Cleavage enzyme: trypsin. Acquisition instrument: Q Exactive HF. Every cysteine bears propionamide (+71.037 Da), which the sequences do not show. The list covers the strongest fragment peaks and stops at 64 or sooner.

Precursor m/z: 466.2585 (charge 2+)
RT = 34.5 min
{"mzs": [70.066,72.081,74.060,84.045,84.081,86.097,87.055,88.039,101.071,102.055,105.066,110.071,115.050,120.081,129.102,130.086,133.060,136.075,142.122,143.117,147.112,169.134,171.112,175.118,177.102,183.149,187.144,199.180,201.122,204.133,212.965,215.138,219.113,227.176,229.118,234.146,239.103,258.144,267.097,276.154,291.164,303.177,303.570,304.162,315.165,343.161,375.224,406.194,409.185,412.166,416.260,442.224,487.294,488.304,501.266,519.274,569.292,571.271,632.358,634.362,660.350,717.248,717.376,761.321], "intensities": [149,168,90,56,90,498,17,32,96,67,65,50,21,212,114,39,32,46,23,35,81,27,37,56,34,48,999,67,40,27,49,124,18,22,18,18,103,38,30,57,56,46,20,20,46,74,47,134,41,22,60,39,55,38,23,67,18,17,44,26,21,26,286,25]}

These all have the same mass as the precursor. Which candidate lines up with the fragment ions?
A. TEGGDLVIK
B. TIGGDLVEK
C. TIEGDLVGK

Answer B: TIGGDLVEK. Match counts for b and y ions: 1 for A, 7 for B and 4 for C.

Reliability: 99%
Fragment matches:
y1+ 147.112
y2+ 276.154
y3+ 375.224
y4+ 488.304
y6+ 660.350
y7+ 717.376
b2+ 215.138
y1-H2O+ 129.102
y1-NH3+ 130.086
y2-H2O+ 258.144
a1+ 74.060
a2+ 187.144
int(GG-CO) 87.055
int(GG) 115.050
int(IG-CO) 143.117
int(IG) 171.112
int(DL-CO) 201.122
int(DL) 229.118
int(IGGD) 343.161
Imm-V 72.081
Imm-E-H2O 84.045
Imm-K-NH3 84.081
Imm-L/I 86.097
Imm-D 88.039
Imm-E 102.055